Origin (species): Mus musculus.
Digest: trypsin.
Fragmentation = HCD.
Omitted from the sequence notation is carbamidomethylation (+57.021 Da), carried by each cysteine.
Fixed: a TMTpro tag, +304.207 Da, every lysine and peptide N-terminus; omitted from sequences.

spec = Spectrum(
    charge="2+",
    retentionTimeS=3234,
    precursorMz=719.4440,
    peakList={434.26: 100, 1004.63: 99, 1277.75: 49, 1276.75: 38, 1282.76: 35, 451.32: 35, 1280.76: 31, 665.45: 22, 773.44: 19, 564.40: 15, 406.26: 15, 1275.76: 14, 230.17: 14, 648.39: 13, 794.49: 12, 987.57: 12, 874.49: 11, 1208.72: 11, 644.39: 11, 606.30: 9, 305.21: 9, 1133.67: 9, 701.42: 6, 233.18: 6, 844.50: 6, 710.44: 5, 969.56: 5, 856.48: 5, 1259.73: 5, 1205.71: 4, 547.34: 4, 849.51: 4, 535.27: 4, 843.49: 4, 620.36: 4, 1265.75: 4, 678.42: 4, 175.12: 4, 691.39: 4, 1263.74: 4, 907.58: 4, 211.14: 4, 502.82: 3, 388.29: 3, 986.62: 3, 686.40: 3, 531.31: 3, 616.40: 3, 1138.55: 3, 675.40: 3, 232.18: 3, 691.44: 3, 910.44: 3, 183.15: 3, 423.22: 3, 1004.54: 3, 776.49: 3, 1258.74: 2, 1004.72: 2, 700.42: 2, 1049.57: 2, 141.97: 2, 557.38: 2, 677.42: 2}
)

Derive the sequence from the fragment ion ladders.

The precursor appears at m/z 719.4440 with charge 2+; its neutral mass is 1436.873 Da.

In the y series, reading runs from the C-terminus and begins at water plus a proton (19.018):
y1 451.32: +432.30 = K(+304.21)
y2 564.40: +113.08 = L/I
y3 665.45: +101.05 = T
y4 794.49: +129.04 = E
y5 907.58: +113.09 = L/I
y6 1004.63: +97.05 = P
Delta (MH+ - last y): 433.25 = E with the terminal +304.21

b-ion ladder, read starting at the N-terminus, from a single proton (1.007):
b1 434.26: +433.25 = E with the terminal +304.21
b2 531.31: +97.05 = P
b3 644.39: +113.08 = L/I
b4 773.44: +129.05 = E
b5 874.49: +101.05 = T
b6 987.57: +113.08 = L/I
Last b ion to MH+ minus water: 432.30 = K(+304.21)

Assigned peptide EPLETLK, theoretical mass 1436.874 Da. Note that the steps do not separate L from I.

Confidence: high, 99%
Peak labels: {"int(PL-CO)": 183.15, "int(PL)": 211.14, "tag ion": 305.21, "a(1)": 406.26, "b(1)": 434.26, "y(1)": 451.32, "y(6)++": 502.82, "b(2)": 531.31, "y(2)": 564.40, "a(3)": 616.40, "b(3)": 644.39, "y(3)": 665.45, "prec-H2O++": 710.44, "b(4)": 773.44, "y(4)-H2O": 776.49, "y(4)": 794.49, "b(5)-H2O": 856.48, "b(5)": 874.49, "y(5)": 907.58, "b(6)-H2O": 969.56, "y(6)-H2O": 986.62, "b(6)": 987.57, "y(6)": 1004.63}